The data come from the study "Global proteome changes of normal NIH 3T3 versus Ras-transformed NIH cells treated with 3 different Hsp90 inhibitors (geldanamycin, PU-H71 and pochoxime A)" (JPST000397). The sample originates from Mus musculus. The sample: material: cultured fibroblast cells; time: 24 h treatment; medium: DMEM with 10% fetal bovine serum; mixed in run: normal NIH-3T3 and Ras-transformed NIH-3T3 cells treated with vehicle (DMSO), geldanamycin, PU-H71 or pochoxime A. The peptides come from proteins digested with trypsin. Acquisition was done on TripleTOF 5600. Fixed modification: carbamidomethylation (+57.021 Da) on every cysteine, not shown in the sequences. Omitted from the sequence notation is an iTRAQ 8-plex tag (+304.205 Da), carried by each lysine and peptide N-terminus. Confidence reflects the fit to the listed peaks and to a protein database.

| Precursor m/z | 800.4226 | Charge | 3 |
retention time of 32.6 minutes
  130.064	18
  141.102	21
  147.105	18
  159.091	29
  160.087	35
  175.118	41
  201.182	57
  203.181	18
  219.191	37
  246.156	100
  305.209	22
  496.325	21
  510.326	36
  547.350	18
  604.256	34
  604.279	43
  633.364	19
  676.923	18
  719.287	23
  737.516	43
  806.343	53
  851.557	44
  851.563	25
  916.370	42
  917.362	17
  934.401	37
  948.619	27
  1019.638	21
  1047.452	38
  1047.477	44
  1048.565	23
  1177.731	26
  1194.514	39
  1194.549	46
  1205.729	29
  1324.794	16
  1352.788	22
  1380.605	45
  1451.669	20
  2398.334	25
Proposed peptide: KNPAWFLQSDNEDAR
Confidence: high, 99%
Mods: only the fixed ones | Chemical formula: C92[13C]14H163N29[15N]2O32 | Mass error: -1.3 ppm | Bond coverage: 12 of 14 | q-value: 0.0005 | Order not fixed by the main ion series: N11-D13
Peak annotations:
  130.064	18 = n/a
  141.102	21 = n/a
  147.105	18 = n/a
  159.091	29 = imm. W
  160.087	35 = n/a
  175.118	41 = y1
  201.182	57 = n/a
  203.181	18 = n/a
  219.191	37 = n/a
  246.156	100 = y2
  305.209	22 = n/a
  496.325	21 = n/a
  510.326	36 = b4(2+)
  547.350	18 = n/a
  604.256	34 = n/a
  604.279	43 = y5
  633.364	19 = n/a
  676.923	18 = n/a
  719.287	23 = y6
  737.516	43 = b1
  806.343	53 = y7
  851.557	44 = b2
  851.563	25 = n/a
  916.370	42 = y8-18
  917.362	17 = y8-17
  934.401	37 = y8
  948.619	27 = b3
  1019.638	21 = b4
  1047.452	38 = n/a
  1047.477	44 = y9
  1048.565	23 = n/a
  1177.731	26 = a5
  1194.514	39 = n/a
  1194.549	46 = y10
  1205.729	29 = b5
  1324.794	16 = n/a
  1352.788	22 = b6
  1380.605	45 = y11
  1451.669	20 = y12
  2398.334	25 = n/a